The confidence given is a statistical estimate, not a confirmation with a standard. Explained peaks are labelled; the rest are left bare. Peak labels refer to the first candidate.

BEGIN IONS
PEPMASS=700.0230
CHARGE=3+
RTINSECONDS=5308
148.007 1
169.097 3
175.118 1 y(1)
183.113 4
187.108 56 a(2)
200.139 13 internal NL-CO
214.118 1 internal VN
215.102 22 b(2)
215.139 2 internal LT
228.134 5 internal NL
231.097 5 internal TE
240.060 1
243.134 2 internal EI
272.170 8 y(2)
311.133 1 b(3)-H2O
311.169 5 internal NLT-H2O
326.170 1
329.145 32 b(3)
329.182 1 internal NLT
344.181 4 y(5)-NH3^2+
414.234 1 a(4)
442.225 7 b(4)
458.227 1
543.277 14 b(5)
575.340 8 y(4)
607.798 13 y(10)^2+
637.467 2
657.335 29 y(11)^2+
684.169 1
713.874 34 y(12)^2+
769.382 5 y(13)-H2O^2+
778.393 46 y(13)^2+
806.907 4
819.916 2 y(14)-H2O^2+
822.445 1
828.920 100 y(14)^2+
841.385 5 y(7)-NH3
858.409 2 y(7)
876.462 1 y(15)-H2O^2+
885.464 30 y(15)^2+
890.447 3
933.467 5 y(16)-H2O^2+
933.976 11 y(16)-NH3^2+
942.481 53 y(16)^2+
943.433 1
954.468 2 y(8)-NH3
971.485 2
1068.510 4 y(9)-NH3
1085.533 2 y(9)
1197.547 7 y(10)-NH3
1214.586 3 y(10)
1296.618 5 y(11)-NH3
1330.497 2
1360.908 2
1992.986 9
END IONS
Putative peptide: DVNLTEIVENIN[Ammonia-loss]GEFRPR - tentative, 60%

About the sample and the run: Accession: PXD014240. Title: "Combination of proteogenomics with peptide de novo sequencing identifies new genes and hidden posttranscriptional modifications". Organism: Sordaria macrospora. Sample details: strain: R19027 (wild type); genotype: wild type; genome: PRJNA391581; material: mycelium; time: 7 days; medium: BMM liquid medium; method: trypsin digestion, pH 8. The enzyme used for digestion was trypsin.